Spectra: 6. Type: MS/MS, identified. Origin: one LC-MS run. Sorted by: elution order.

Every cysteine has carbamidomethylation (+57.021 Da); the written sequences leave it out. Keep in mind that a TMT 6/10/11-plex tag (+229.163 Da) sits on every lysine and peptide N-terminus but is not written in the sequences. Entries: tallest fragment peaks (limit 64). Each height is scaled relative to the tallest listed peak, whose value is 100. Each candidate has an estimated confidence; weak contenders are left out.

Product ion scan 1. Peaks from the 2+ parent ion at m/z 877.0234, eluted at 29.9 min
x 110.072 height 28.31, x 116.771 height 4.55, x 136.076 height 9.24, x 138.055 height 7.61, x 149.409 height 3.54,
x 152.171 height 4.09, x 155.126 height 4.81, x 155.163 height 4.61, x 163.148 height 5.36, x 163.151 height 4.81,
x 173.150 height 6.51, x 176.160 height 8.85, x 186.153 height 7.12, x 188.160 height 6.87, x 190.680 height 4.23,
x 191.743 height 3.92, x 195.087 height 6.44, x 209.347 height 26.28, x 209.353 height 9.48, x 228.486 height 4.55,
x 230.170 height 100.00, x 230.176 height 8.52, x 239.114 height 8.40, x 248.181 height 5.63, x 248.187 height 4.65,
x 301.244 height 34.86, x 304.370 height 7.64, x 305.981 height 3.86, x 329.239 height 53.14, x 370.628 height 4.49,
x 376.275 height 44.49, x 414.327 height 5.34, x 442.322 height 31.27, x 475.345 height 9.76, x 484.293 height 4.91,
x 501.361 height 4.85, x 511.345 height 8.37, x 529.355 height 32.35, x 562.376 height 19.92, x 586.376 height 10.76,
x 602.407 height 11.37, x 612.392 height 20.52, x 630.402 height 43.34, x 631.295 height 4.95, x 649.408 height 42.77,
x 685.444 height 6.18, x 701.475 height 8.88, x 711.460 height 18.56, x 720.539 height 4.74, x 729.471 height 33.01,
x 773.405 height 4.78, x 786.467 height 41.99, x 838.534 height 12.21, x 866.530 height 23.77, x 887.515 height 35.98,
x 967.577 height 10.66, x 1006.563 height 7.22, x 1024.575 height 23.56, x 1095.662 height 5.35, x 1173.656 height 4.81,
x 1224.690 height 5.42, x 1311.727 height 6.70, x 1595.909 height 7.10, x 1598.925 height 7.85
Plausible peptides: {"VLSTVHTHSSVK": 0.99}
Fragment assignments:
376.275	y1
475.345	y2
562.376	y3
649.408	y4
786.467	y5
887.515	y6
1024.575	y7
1224.690	y9
1311.727	y10
329.239	b1
442.322	b2
529.355	b3
630.402	b4
729.471	b5
866.530	b6
967.577	b7
484.293	b7++
1006.563	y7-H2O
511.345	b3-H2O
612.392	b4-H2O
711.460	b5-H2O
1173.656	b9-H2O
301.244	a1
414.327	a2
501.361	a3
602.407	a4
701.475	a5
838.534	a6
239.114	internal HT
110.072	imm. H
230.170	cleaved tag

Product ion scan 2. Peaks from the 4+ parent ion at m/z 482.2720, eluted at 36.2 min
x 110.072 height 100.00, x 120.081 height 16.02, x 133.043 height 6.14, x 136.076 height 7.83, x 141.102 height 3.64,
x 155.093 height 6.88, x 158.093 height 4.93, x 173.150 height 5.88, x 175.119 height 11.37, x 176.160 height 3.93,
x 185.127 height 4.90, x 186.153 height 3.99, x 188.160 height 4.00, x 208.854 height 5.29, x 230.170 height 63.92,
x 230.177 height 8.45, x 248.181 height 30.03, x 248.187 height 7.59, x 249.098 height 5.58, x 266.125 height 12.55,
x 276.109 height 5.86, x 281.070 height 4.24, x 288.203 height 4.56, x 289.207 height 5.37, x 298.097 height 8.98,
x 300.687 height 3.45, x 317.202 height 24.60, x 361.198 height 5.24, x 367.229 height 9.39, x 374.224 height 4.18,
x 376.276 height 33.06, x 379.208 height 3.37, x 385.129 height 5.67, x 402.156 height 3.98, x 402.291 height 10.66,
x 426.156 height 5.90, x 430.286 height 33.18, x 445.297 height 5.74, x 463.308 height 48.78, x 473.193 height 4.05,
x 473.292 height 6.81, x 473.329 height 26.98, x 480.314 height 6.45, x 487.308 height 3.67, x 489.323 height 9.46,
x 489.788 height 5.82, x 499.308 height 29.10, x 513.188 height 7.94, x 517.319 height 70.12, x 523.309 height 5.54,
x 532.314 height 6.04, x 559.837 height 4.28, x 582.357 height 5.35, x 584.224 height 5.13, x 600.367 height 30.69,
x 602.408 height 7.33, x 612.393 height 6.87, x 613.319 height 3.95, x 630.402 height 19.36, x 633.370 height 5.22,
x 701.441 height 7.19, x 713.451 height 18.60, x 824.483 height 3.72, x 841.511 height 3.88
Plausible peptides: {"SISLASCHQLHSK": 0.99}
Fragment assignments:
376.276	y1
463.308	y2
600.367	y3
300.687	y3++
713.451	y4
841.511	y5
489.788	y6++
613.319	y8++
317.202	b1
430.286	b2
517.319	b3
630.402	b4
701.441	b5
445.297	y2-H2O
582.357	y3-H2O
824.483	y5-NH3
499.308	b3-H2O
612.393	b4-H2O
289.207	a1
402.291	a2
489.323	a3
602.408	a4
185.127	internal LA
266.125	internal HQ
298.097	internal CH
379.208	internal HQL
385.129	internal SCH
426.156	internal CHQ
513.188	internal SCHQ
110.072	imm. H
133.043	imm. C(cam)
230.170	cleaved tag

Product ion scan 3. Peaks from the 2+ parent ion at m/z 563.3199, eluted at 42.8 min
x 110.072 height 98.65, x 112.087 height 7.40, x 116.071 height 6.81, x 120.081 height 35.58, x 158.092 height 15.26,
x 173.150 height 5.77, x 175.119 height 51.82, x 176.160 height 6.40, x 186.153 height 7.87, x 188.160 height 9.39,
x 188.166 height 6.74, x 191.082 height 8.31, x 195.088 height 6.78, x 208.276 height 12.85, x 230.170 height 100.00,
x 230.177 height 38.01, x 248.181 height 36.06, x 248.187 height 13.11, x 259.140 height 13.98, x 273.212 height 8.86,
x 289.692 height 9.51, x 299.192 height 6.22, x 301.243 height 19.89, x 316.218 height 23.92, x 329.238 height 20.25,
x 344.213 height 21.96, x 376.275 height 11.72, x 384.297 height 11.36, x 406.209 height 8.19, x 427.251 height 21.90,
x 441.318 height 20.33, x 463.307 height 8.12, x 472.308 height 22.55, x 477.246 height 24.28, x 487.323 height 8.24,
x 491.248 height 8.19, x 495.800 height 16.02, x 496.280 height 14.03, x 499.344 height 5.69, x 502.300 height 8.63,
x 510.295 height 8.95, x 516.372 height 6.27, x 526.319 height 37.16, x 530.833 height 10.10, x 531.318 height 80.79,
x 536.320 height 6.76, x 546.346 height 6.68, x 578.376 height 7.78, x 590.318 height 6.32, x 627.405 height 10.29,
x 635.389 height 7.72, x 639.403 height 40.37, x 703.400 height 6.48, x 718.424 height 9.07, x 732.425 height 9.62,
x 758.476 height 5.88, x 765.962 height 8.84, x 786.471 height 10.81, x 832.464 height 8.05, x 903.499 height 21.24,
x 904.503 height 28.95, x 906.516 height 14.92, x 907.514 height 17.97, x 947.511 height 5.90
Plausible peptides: {"NM[Oxidation]VLFTR": 0.99}
Fragment assignments:
175.119	y1
536.320	y4
635.389	y5
344.213	b1
491.248	b2
590.318	b3
703.400	b4
158.092	y1-NH3
259.140	y2-NH3
406.209	y3-NH3
718.424	y6-CH4SO
427.251	b2-CH4SO
526.319	b3-CH4SO
639.403	b4-CH4SO
786.471	b5-CH4SO
832.464	b5-H2O
316.218	a1
531.318	parent-CH4SO++
112.087	imm. R-NH3
120.081	imm. F
230.170	cleaved tag

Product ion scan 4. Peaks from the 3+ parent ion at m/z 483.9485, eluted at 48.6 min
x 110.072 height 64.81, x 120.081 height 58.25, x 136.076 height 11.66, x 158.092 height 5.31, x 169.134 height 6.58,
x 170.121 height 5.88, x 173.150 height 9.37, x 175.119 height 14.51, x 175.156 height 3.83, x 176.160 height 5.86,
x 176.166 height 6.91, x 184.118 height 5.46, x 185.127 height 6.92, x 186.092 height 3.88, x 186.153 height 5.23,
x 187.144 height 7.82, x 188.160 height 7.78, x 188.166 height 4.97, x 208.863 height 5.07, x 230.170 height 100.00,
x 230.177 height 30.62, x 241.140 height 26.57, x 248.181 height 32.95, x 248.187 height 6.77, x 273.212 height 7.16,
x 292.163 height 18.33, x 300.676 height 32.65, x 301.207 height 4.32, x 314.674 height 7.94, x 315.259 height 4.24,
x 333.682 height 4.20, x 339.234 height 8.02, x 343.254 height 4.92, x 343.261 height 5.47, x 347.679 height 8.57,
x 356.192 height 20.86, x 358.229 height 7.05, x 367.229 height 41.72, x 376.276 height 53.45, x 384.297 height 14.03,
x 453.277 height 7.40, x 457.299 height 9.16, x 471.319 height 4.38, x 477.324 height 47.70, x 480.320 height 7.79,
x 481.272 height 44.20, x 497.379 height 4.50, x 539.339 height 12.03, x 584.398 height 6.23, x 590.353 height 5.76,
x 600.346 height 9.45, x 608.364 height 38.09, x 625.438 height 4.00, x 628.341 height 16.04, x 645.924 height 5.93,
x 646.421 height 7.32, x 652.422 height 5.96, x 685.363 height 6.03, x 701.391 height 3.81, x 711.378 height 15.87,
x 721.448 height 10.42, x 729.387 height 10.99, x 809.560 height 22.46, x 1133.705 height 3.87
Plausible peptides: {"HNFTIMTK": 0.99}
Fragment assignments:
376.276	y1
477.324	y2
608.364	y3
721.448	y4
367.229	b1
184.118	b1++
481.272	b2
241.140	b2++
628.341	b3
314.674	b3++
729.387	b4
590.353	y3-H2O
711.378	b4-H2O
356.192	b4-H2O++
339.234	a1
453.277	a2
600.346	a3
701.391	a4
110.072	imm. H
120.081	imm. F
230.170	cleaved tag

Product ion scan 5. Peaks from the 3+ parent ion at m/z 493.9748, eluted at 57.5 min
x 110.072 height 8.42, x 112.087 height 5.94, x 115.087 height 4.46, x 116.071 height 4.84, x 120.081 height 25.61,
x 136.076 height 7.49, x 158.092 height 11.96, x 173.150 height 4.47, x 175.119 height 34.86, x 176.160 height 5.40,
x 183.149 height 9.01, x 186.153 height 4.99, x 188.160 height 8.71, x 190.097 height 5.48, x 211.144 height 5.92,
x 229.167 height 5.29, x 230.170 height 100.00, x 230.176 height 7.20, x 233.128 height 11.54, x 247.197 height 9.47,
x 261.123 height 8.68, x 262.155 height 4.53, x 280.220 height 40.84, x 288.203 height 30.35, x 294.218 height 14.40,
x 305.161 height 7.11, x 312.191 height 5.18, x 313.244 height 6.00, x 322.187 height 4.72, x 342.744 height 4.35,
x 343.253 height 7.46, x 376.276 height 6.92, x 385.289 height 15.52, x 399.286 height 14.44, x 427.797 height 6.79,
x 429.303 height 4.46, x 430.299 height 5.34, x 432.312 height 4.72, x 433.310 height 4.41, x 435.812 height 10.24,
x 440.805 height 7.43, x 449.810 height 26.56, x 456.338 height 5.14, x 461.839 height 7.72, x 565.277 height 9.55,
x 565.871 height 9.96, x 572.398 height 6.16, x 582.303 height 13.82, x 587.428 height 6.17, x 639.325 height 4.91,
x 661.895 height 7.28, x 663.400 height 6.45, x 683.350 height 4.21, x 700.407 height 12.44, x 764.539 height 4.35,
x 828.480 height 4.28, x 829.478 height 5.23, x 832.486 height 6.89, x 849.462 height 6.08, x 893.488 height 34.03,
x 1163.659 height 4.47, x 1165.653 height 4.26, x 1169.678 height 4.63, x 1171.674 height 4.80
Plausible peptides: {"KPLTPYFR": 0.99}
Fragment assignments:
175.119	y1
322.187	y2
582.303	y4
683.350	y5
893.488	y7
587.428	b1
294.218	b1++
342.744	b2++
399.286	b3++
449.810	b4++
158.092	y1-NH3
305.161	y2-NH3
565.277	y4-NH3
440.805	b4-H2O++
312.191	internal PLT
112.087	imm. R-NH3
120.081	imm. F
136.076	imm. Y
230.170	cleaved tag

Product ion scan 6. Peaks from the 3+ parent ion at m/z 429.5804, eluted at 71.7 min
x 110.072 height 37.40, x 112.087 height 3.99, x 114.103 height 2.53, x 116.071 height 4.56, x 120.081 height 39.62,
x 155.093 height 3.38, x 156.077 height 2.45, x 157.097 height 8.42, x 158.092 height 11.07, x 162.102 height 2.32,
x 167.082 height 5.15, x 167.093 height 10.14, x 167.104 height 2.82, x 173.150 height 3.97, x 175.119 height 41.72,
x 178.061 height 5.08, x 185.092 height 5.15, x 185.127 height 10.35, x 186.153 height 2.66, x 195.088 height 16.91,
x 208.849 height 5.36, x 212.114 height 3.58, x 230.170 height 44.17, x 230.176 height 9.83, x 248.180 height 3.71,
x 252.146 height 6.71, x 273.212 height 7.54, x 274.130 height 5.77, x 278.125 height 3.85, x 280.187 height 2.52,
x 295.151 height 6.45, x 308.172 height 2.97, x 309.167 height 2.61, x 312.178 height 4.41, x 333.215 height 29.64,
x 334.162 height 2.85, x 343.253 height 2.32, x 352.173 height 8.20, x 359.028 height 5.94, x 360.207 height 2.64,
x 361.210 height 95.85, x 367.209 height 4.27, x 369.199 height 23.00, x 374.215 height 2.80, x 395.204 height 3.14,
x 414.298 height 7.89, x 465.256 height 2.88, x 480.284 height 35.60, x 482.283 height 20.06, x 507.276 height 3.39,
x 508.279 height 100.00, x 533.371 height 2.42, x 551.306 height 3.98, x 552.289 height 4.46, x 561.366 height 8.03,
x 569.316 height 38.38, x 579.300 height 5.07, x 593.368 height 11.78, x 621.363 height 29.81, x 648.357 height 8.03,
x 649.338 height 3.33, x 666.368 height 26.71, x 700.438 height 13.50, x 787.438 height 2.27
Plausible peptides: {"MFLPSLGHR": 0.99}
Fragment assignments:
175.119	y1
312.178	y2
369.199	y3
482.283	y4
569.316	y5
666.368	y6
361.210	b1
508.279	b2
621.363	b3
158.092	y1-NH3
295.151	y2-NH3
352.173	y3-NH3
465.256	y4-NH3
551.306	y5-H2O
552.289	y5-NH3
648.357	y6-H2O
649.338	y6-NH3
787.438	b5-H2O
333.215	a1
480.284	a2
593.368	a3
157.097	internal PS-CO
167.082	internal PS-H2O
167.093	internal GH-CO
185.092	internal PS
195.088	internal GH
308.172	internal LGH
395.204	internal SLGH
110.072	imm. H
112.087	imm. R-NH3
120.081	imm. F
230.170	cleaved tag

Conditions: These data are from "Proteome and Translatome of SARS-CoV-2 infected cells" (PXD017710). The sample derives from Homo sapiens. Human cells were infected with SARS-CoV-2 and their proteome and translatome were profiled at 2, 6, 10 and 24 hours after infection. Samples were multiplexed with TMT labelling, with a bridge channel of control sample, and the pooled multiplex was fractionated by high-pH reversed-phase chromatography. Recorded for this sample: run type: fraction series; material: cells; fraction: 8. The digesting enzyme was trypsin. Measured on Q Exactive HF (HCD).